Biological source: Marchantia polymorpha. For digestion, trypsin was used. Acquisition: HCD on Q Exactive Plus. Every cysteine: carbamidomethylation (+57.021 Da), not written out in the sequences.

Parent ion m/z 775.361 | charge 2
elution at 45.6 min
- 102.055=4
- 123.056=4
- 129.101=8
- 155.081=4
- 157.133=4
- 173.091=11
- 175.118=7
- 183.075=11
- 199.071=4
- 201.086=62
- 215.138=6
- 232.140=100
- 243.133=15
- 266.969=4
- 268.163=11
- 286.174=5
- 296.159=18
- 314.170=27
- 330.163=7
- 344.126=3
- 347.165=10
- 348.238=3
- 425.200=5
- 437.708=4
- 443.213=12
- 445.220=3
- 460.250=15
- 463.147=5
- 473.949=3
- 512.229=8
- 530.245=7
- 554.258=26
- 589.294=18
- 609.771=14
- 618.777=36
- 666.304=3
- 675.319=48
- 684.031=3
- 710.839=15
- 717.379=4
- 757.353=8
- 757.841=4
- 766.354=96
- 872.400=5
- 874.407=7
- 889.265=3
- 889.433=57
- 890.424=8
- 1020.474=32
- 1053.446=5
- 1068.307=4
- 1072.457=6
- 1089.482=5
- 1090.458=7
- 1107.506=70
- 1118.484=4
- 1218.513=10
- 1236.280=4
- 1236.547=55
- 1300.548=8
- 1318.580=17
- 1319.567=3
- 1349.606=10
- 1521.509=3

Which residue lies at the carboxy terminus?
R (arginine).

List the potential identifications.
1. EAIESMN(deam)GKELDGR, 0.95

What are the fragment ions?
a1+ = 102.055 | a2+ = 173.091 | y1+ = 175.118 | b2-H2O+ = 183.075 | b2+ = 201.086 | internal IE-CO = 215.138 | y2+ = 232.140 | internal IE = 243.133 | a3+ = 286.174 | b3-H2O+ = 296.159 | b3+ = 314.170 | internal IES = 330.163 | y3+ = 347.165 | b4-H2O+ = 425.200 | b4+ = 443.213 | y8++ = 445.220 | y4+ = 460.250 | internal ESMN(deam) = 463.147 | b5-H2O+ = 512.229 | b5+ = 530.245 | y10++ = 554.258 | y5+ = 589.294 | y11-H2O++ = 609.771 | y11++ = 618.777 | y12++ = 675.319 | y13++ = 710.839 | y6+ = 717.379 | prec-H2O++ = 766.354 | y8-NH3+ = 872.400 | y8+ = 889.433 | y9+ = 1020.474 | b10-H2O+ = 1072.457 | b10+ = 1090.458 | y10+ = 1107.506 | y11+ = 1236.547 | b12+ = 1318.580

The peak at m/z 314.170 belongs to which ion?
The ion at m/z 314.170 is b3+, corresponding to the first 3 residues (EAI), charge 1+.

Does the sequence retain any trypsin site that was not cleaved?
1 altogether: after K9.

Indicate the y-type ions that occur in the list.
y1, y2, y3, y4, y5, y6, y8, y9, y10, y11, y12 and y13.